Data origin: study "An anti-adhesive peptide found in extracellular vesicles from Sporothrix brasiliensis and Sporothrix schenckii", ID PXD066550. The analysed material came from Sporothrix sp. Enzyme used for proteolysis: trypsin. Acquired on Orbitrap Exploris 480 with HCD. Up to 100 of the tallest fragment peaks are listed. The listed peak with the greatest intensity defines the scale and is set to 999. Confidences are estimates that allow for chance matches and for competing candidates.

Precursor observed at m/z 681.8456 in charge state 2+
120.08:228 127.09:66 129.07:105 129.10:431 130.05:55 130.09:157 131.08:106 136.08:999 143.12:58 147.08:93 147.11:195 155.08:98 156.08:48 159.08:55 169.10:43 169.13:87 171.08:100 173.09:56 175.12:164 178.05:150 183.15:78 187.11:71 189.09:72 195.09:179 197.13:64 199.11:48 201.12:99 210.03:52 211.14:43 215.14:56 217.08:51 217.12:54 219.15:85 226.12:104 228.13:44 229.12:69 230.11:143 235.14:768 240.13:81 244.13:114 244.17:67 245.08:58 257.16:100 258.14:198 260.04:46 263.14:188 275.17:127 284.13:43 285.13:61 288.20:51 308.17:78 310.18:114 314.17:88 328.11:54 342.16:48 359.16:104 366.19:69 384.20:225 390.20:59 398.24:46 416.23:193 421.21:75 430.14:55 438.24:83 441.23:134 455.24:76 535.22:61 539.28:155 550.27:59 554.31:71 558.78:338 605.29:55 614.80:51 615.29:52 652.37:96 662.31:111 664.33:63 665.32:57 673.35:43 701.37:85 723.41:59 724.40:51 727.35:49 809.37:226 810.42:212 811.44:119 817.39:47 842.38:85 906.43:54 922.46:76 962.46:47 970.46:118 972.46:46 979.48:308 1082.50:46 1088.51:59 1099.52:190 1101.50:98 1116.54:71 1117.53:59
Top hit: VFHGIFGSQDQK
Match probability: 0.99
PTMs: none; Molecular formula: C62H91N17O18; Monoisotopic mass: 1361.6728 Da; Precursor neutral mass: 1361.677 Da
Peak annotations:
| m/z | ion |
|---|---|
| 147.11 | y1 |
| 275.17 | y2 |
| 390.20 | y3 |
| 605.29 | y5 |
| 662.31 | y6 |
| 809.37 | y7 |
| 922.46 | y8 |
| 979.48 | y9 |
| 1116.54 | y10 |
| 558.78 | y10(2+) |
| 384.20 | b3 |
| 441.23 | b4 |
| 554.31 | b5 |
| 701.37 | b6 |
| 1088.51 | b10 |
| 129.10 | y1-H2O |
| 130.09 | y1-NH3 |
| 258.14 | y2-NH3 |
| 962.46 | y9-NH3 |
| 1099.52 | y10-NH3 |
| 550.27 | y10-NH3(2+) |
| 366.19 | b3-H2O |
| 219.15 | a2 |
| 308.17 | internal-HGI |
| 342.16 | internal-FHG |
| 120.08 | immonium F |
Probable second peptide in the scan: YVEC(+57.02)SALTQYK/2 at m/z 681.33, with b2 263.14, y2 310.18, y3 438.24, y4 539.28, y5 652.37, y6 723.41, y8 970.46